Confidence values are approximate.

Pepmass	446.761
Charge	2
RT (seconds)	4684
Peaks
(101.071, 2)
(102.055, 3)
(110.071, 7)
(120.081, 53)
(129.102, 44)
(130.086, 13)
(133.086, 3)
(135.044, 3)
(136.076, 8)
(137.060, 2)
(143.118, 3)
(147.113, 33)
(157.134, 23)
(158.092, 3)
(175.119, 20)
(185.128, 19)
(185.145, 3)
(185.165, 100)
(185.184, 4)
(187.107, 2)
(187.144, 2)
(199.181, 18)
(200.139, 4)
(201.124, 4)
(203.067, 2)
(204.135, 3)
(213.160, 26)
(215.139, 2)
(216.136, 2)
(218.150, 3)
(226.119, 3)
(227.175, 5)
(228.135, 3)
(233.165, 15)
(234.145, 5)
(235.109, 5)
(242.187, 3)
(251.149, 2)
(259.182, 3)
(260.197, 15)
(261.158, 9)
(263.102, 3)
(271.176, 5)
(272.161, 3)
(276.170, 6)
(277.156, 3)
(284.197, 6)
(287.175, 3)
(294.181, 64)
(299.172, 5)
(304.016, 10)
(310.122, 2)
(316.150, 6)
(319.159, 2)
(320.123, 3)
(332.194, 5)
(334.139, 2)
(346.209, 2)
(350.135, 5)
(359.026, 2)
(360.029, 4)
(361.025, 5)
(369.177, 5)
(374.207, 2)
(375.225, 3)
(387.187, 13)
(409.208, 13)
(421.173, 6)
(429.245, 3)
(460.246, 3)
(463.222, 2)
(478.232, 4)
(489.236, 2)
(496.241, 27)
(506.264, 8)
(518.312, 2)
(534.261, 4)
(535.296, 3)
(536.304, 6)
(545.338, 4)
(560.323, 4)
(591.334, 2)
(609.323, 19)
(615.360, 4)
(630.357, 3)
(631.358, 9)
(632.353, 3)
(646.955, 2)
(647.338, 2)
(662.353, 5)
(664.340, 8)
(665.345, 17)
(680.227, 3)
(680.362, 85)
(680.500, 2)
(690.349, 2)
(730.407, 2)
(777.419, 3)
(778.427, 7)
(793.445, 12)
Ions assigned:
imm. F 120.081
y(1)-H2O 129.102
y(1)-NH3 130.086
y(1) 147.113
internal IA-CO 157.134
internal IA 185.128
a(2) 185.165
internal LS 201.124
internal SD 203.067
b(2) 213.160
internal DF-CO 235.109
internal DF 263.102
internal ALS 272.161
y(2)-H2O 276.170
y(2)-NH3 277.156
b(3) 284.197
y(2) 294.181
internal LSD 316.150
internal SDF 350.135
internal ALSD 387.187
y(3) 409.208
internal LSDF 463.222
y(4)-H2O 478.232
y(4) 496.241
y(5) 609.323
y(6)-H2O 662.353
y(6) 680.362
y(7) 793.445
Ranking:
1. VIALSDFK - 99%
PTMs: none
Formula: C42H69N9O12
Bond coverage: 7 of 7
Protein's organism: Helicobacter cinaedi
Measured neutral mass: 891.507 Da
Termini: one end was not made by the enzyme
Stretches of unproven order: none

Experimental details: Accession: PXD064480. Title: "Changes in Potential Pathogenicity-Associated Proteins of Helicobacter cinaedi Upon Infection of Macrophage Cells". The sample was taken from Helicobacter cinaedi CCUG 18818 = ATCC BAA-847. Bacterial cells lysed in SDS/urea, reduced with DTT, alkylated with iodoacetamide, trypsin digested, StageTip desalted; nanoLC on 50 cm C18 column, Q Exactive HF-X DDA top-15 HCD; Mascot and X! Tandem search. The sample: strain: ATCC BAA-847. Protease used: trypsin.